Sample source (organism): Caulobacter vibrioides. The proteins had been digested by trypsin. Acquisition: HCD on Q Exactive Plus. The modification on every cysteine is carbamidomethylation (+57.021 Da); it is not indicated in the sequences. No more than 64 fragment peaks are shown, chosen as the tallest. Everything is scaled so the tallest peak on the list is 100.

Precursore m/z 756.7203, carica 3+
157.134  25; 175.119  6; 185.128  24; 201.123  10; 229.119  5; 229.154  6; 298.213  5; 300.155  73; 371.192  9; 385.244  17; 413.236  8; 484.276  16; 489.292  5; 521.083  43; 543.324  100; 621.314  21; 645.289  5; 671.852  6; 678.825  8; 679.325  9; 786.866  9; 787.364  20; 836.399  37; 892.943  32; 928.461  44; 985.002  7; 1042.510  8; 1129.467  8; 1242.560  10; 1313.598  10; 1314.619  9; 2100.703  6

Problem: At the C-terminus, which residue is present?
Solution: Arginine, i.e. R.

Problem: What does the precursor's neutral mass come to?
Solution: By the relation M = (m/z − 1.00728) × 3, M is 2267.139 Da.

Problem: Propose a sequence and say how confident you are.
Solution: LADIAIVTDDNPRSEDPASIR
Assignment confidence: confident

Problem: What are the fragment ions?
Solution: a2 157.134; y1 175.119; b2 185.128; int. VT 201.123; int. DI 229.119; int. IAI 298.213; b3 300.155; int. ADIA 371.192; a4 385.244; b4 413.236; b5 484.276; y5 543.324; y11(2+) 621.314; y12(2+) 678.825; y12(2+) 13C 679.325; y14(2+) 786.866; y15(2+) 836.399; y16(2+) 892.943; y17(2+) 928.461; y18(2+) 985.002; y19(2+) 1042.510